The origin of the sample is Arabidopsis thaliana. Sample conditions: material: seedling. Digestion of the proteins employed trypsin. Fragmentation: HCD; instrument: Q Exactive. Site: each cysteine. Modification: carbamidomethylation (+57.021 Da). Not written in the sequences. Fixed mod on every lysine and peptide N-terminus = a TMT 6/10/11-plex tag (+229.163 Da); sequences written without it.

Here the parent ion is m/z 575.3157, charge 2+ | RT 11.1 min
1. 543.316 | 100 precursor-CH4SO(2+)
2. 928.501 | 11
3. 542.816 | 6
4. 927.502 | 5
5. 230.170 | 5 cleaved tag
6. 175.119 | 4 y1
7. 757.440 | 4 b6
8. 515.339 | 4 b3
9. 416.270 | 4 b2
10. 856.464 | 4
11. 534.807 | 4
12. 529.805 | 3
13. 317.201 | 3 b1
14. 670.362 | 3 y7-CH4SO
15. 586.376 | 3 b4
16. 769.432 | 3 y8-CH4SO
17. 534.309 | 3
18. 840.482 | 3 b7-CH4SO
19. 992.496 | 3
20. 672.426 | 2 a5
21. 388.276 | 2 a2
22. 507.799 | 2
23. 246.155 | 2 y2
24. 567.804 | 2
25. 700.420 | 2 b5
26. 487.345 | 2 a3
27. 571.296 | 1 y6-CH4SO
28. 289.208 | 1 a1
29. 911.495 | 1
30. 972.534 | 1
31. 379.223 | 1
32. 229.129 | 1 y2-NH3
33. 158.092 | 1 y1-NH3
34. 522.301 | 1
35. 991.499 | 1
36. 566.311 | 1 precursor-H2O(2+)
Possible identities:
* SVVANGM[Oxidation]AR: near certain
Molecular formula: C44[13C]4H85N14[15N]O15S
Theoretical neutral mass: 1148.6175 Da
Error: -0.6 ppm
Share of listed intensity explained: 76%
Bond coverage: 8 of 8
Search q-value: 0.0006
Precursor neutral mass: 1148.617 Da
Residues whose order the peaks leave open: none